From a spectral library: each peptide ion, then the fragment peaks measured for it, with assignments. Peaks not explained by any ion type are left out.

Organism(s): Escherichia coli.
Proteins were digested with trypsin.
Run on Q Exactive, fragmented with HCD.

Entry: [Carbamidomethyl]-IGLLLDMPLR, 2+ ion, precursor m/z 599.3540
86.0965 40.3 <imm(L/I)>
143.1177 100.0 <a(1)>
175.1188 12.8 <y(1)>
199.1803 4.8 <int. LL-CO>
200.1392 10.6 <a(2)>
227.1754 3.1 <int. LL>
228.1339 57.9 <b(2)>
341.2177 17.6 <b(3)>
368.2283 12.2 <y(3)-NH3>
385.2551 7.0 <y(3)>
499.2693 2.2 <y(4)-NH3>
516.2953 44.0 <y(4)>
631.3220 11.8 <y(5)>
744.4058 16.1 <y(6)>
857.4894 17.7 <y(7)>
970.5740 8.9 <y(8)>
1027.5963 20.2 <y(9)>
Match confidence: very likely